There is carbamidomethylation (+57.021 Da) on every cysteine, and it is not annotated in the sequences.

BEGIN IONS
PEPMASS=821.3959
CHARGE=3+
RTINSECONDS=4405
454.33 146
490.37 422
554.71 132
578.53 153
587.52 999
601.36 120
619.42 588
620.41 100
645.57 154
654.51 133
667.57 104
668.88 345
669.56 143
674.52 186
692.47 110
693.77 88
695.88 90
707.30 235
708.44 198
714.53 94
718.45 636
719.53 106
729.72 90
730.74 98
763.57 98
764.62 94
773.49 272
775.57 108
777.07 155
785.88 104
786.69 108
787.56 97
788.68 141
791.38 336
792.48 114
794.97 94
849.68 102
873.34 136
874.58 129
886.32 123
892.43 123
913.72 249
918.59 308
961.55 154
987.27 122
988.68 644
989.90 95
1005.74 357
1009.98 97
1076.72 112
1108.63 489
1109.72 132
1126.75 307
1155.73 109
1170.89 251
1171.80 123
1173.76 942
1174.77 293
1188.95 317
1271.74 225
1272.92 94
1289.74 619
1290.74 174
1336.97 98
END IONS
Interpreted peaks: 490.37 y3, 619.42 y4, 718.45 y5, 918.59 y7, 1005.74 y8, 1076.72 y9, 1173.76 y10, 587.52 y10^2, 668.88 y11^2, 886.32 y15^2, 692.47 b6, 791.38 b7, 1126.75 b10, 1289.74 b11, 645.57 b11^2, 729.72 b13^2, 873.34 b16^2, 987.27 b18^2, 601.36 y4-18, 1155.73 y10-18, 961.55 b9-18, 1108.63 b10-18, 1271.74 b11-18, 913.72 b17-18^2, 620.41 y4+i, 719.53 y5+i, 792.48 b7+i, 1109.72 b10-18+i, 1174.77 y10+i, 1272.92 b11-18+i, 1290.74 b11+i
Candidate: VSLTCMVTSFYPASISVEWER, probability 99%
Modified residues: only the fixed ones; Error: +0.0 ppm; Bond coverage: 10 of 20; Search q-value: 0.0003

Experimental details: The sample was digested using trypsin. Fragments were measured at unit resolution, so match them within 0.5 m/z.